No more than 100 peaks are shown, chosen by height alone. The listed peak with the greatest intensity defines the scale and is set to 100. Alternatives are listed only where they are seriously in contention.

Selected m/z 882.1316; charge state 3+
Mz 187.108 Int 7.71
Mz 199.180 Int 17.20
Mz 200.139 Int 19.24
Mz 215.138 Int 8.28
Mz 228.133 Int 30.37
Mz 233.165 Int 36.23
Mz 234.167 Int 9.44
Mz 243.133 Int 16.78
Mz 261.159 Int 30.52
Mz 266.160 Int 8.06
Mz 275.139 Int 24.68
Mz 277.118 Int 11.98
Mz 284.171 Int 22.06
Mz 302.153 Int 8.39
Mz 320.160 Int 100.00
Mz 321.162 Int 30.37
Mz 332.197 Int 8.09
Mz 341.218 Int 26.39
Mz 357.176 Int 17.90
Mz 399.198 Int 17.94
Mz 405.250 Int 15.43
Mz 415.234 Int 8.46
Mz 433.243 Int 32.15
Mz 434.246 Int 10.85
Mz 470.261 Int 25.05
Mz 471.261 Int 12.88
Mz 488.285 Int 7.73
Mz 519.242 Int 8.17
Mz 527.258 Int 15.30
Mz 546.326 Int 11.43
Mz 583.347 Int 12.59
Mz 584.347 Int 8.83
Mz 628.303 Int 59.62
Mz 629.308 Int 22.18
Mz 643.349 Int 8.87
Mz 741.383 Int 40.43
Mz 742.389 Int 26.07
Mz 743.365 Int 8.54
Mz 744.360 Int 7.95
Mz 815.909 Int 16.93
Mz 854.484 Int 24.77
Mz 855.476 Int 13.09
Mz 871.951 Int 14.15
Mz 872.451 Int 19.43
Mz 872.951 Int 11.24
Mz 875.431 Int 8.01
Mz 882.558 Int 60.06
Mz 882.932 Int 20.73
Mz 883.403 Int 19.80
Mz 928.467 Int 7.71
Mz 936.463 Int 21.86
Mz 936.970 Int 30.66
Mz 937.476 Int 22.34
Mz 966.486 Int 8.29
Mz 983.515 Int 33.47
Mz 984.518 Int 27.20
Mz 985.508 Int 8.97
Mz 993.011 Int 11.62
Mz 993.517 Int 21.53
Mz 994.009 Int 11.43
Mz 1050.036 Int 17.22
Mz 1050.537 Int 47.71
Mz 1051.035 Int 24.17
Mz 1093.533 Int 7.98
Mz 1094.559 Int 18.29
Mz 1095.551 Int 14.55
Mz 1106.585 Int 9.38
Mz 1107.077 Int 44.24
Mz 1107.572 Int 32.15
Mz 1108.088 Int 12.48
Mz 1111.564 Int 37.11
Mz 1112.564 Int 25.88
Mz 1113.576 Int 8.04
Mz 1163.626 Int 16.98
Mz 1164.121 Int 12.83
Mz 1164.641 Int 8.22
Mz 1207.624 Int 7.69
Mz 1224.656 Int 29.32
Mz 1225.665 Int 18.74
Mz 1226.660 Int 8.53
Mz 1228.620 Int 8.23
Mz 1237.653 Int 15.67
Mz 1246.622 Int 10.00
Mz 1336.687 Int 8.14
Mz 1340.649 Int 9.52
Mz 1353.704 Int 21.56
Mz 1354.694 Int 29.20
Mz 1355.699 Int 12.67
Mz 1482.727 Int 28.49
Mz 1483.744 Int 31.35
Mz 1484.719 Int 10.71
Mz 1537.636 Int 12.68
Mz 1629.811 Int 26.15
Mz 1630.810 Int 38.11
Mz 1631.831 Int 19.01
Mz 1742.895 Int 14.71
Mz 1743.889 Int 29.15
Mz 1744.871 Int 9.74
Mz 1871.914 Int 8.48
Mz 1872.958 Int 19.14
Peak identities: 200.139 [LN-CO internal] | 215.138 [LT internal] | 228.133 [LN internal] | 233.165 [FL-CO internal] | 234.167 [FL-CO internal iso1] | 243.133 [IE internal] | 261.159 [FL internal] | 266.160 [y2-H2O] | 277.118 [FE internal] | 284.171 [y2] | 302.153 [b3-H2O] | 320.160 [b3] | 321.162 [b3 iso1] | 332.197 [AFL internal] | 341.218 [LLN internal] | 357.176 [NIE internal] | 399.198 [y3] | 405.250 [a4] | 415.234 [b4-H2O] | 433.243 [b4] | 434.246 [b4 iso1] | 470.261 [LNIE internal] | 471.261 [LNIE internal iso1] | 488.285 [FLLN internal] | 519.242 [ELFE internal] | 527.258 [y4] | 546.326 [b5] | 628.303 [y5] | 629.308 [y5 iso1] | 643.349 [b6-NH3] | 741.383 [y6] | 742.389 [y6 iso1] | 871.951 [y14(2+)] | 872.451 [y14(2+) iso1] | 872.951 [y14(2+) iso2] | 936.463 [y15(2+)] | 936.970 [y15(2+) iso1] | 937.476 [y15(2+) iso2] | 966.486 [y8-NH3] | 983.515 [y8] | 984.518 [y8 iso1] | 993.011 [y16(2+)] | 993.517 [y16(2+) iso1] | 1050.036 [y17(2+)] | 1094.559 [y9-NH3] | 1106.585 [y18(2+)] | 1111.564 [y9] | 1112.564 [y9 iso1] | 1113.576 [y9 iso2] | 1207.624 [y10-NH3] | 1224.656 [y10] | 1225.665 [y10 iso1] | 1226.660 [y10 iso2] | 1336.687 [y11-NH3] | 1353.704 [y11] | 1482.727 [y12] | 1629.811 [y13] | 1630.810 [y13 iso1] | 1742.895 [y14] | 1743.889 [y14 iso1] | 1871.914 [y15]
Suggested sequence: TAFLLNIELFEELQELLTQDHK (99%)
Mods: none
Elemental formula: C121H190N28O38
Explained intensity: 65%
Backbone bonds with an ion: 17 of 21
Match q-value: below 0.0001
Order taken from the database: T1-F3, E15-L16, H21-K22

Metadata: The sample material stems from Cricetulus griseus. The study asks how lowering culture temperature changes the proteome of a monoclonal antibody-producing CHO-K1 cell line. Shake-flask cultures were grown at 37 °C, and after 48 h some flasks were shifted to 31 °C while the others stayed at 37 °C. Cells were sampled for label-free LC-MS/MS proteomics. The sample: strain: CHO-K1 (monoclonal antibody producing); material: cells; medium: SFM-II; treatment: temperature shift to 31 °C. Digestion of the proteins employed trypsin. Peptides were fragmented with HCD and the spectra were recorded on Orbitrap Eclipse.